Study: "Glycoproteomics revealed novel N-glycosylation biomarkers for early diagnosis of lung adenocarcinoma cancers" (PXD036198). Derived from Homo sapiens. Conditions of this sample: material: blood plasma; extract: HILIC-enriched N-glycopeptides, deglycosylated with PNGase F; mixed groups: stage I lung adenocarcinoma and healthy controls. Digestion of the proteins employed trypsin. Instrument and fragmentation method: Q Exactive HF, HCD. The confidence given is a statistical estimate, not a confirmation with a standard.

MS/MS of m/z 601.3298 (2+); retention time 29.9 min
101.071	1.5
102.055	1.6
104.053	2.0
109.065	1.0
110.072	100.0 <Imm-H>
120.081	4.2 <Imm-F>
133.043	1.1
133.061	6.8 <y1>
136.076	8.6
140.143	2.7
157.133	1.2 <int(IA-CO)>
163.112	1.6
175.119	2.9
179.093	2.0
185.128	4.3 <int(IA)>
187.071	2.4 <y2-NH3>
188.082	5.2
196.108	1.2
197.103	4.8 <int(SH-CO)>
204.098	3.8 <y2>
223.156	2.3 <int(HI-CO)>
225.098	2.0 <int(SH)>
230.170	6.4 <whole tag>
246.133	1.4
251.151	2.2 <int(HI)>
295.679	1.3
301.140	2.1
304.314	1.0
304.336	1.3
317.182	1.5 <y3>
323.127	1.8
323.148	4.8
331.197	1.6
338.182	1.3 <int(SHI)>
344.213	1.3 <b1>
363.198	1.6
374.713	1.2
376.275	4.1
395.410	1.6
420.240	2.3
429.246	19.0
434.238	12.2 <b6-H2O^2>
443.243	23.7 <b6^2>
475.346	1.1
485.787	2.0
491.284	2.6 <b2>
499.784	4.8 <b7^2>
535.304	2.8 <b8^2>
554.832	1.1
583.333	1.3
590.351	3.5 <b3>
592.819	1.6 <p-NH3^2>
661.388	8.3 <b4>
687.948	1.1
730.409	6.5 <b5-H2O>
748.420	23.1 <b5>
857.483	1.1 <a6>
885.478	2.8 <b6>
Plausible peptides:
#1 [TMT6plex]-NFVASHIAN [very high, 99%]
Elemental formula: C51[13C]4H85N14[15N]O15
Calculated monoisotopic mass: 1200.6454 Da
Precursor error: -0.3 ppm
Explained intensity: 74%
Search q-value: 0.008
Protein: Apolipoprotein B-100 (APOB, P04114)
Position in protein: 591-599
Species: Homo sapiens
Order not fixed by the main ion series: none